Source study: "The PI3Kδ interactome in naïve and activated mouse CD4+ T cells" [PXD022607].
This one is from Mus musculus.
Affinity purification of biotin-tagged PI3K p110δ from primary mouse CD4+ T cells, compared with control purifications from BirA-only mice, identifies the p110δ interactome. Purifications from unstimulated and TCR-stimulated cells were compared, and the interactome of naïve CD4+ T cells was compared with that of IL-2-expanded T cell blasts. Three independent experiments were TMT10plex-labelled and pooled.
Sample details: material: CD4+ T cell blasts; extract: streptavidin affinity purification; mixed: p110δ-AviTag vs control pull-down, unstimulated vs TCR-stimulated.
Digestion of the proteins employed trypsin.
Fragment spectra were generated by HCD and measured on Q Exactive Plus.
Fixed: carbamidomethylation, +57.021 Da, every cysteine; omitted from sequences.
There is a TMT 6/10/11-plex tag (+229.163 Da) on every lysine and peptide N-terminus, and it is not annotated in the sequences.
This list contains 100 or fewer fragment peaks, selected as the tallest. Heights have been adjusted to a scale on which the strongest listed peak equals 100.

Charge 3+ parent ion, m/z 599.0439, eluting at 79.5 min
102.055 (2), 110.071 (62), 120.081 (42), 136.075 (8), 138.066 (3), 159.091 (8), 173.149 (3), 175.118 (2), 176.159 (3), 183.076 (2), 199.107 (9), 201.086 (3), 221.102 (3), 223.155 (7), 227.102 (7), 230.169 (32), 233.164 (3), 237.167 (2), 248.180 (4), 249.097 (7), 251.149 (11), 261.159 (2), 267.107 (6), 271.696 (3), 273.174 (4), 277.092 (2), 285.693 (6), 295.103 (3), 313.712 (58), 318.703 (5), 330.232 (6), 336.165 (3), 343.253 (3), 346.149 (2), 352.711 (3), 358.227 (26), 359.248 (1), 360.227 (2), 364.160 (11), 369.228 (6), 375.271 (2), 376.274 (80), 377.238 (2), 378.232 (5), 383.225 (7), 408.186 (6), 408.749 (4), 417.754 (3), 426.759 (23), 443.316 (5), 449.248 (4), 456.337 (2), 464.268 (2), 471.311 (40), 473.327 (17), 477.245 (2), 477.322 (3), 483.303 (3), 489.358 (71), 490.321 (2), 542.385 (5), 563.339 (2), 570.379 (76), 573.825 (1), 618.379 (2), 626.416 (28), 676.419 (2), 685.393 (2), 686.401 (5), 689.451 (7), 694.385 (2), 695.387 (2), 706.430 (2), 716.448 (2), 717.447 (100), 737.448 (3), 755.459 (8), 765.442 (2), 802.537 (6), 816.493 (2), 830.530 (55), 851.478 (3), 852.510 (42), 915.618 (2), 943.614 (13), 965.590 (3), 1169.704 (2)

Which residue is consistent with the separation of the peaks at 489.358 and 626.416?
Observed difference: 137.058. Matching residue: histidine (H). Residue mass: 137.059.

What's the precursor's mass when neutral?
1794.110 Da. Working: subtract the proton mass 1.00728 from the m/z, then multiply by 3.

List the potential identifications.
QLVFLLPEHLK
Confidence: 0.99

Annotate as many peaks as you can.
{"376.274": "y1", "489.358": "y2", "626.416": "y3", "313.712": "y3^2", "755.459": "y4", "378.232": "y4^2", "852.510": "y5", "426.759": "y5^2", "965.590": "y6", "483.303": "y6^2", "358.227": "b1", "471.311": "b2", "570.379": "b3", "717.447": "b4", "830.530": "b5", "943.614": "b6", "1169.704": "b8", "359.248": "y1-NH3", "737.448": "y4-H2O", "369.228": "y4-H2O^2", "417.754": "y5-H2O^2", "330.232": "a1", "443.316": "a2", "542.385": "a3", "689.451": "a4", "802.537": "a5", "915.618": "a6", "199.107": "int. PE-CO", "223.155": "int. HL-CO", "227.102": "int. PE", "233.164": "int. FL-CO", "249.097": "int. EH-H2O", "251.149": "int. HL", "261.159": "int. FL", "267.107": "int. EH", "346.149": "int. PEH-H2O", "360.227": "int. LVF", "364.160": "int. PEH", "477.245": "int. LPEH", "102.055": "Imm-E", "110.071": "Imm-H", "120.081": "Imm-F", "230.169": "cleaved tag"}